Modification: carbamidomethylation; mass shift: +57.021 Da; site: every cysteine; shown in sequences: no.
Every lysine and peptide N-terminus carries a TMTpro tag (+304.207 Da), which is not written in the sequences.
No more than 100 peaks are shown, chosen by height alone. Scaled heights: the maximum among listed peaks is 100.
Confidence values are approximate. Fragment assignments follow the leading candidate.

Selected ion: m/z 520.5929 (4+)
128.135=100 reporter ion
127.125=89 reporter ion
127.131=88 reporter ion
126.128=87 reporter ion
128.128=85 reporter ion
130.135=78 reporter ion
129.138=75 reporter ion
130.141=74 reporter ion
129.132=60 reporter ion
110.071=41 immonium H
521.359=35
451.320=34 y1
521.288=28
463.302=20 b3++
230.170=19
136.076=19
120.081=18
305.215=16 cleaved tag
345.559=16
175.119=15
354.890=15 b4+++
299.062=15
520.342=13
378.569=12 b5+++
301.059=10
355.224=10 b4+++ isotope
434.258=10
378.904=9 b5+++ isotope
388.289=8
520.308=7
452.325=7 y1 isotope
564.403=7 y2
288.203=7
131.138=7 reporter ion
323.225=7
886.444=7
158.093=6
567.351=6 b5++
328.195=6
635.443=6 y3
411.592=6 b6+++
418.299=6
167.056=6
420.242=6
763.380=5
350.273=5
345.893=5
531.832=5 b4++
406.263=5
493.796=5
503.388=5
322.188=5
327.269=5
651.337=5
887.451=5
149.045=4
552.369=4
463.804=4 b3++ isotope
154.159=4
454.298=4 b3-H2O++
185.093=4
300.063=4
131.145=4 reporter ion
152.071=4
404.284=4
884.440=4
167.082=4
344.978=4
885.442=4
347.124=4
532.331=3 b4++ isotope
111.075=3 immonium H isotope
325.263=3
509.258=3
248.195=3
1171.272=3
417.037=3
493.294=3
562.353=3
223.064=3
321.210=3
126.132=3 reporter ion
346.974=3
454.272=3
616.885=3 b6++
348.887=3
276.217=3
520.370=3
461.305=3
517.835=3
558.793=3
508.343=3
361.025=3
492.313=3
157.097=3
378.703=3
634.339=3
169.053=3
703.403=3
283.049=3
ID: SKTHAVLVALK (0.99)
Mods: only the fixed ones; Formula: C77[13C]21H170N18[15N]6O23; Calculated monoisotopic mass: 2078.3397 Da; Matched intensity: 69%; Backbone bonds with an ion: 7 of 10; Protein match: Proteasome subunit alpha type-1 (PSMA1, P25786); Residues: 40-50; Neutral mass: 2078.342 Da

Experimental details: The sample is from Homo sapiens. Proteins were subjected to digestion with trypsin. Instrument: Orbitrap Exploris 480; fragmentation: HCD.